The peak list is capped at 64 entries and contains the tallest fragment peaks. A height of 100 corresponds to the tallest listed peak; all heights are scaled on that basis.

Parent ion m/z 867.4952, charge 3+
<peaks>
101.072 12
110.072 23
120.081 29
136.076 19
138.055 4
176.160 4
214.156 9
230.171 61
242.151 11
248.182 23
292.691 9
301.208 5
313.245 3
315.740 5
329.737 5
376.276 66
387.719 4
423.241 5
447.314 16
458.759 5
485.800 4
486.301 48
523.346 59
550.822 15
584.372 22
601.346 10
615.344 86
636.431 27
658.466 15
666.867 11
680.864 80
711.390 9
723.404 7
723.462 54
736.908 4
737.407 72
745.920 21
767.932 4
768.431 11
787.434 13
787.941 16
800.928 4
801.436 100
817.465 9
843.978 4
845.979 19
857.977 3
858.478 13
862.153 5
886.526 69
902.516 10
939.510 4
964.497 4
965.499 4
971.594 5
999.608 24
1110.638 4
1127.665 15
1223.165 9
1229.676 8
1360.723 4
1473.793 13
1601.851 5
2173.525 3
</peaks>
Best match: (+229.16)-AK(+229.16)PTDEEMLQIYSLFK(+229.16) - confident
Modified residues: a TMT 6/10/11-plex tag on the N-terminus, a TMT 6/10/11-plex tag on K2 and a TMT 6/10/11-plex tag on K16
Chemical formula: C111[13C]12H197N22[15N]3O33S
Precursor error: +3.8 ppm
Cleavages seen: 13 of 15
Taxon: Oreochromis niloticus
Residues whose order the peaks leave open: P3-D5
Identified fragments:
101.072: imm. Q
120.081: imm. F
136.076: imm. Y
214.156: int. LQ-CO
230.171: intact tag
242.151: int. LQ
301.208: b1
329.737: b2^2+
376.276: y1
486.301: b5^2+
523.346: y2
550.822: b6^2+
615.344: b7^2+
636.431: y3
658.466: b2
680.864: b8^2+
723.462: y4
737.407: b9^2+
801.436: b10^2+
857.977: b11^2+
886.526: y5
939.510: b12^2+
971.594: b5
999.608: y6
1110.638: y7-NH3
1127.665: y7
1229.676: b7
1360.723: b8
1473.793: b9
1601.851: b10

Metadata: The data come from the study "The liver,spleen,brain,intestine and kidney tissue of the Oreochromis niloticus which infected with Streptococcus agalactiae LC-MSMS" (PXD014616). organism=Oreochromis niloticus niloticus. The protease here was trypsin. MS2 spectra: HCD, acquired on Q Exactive.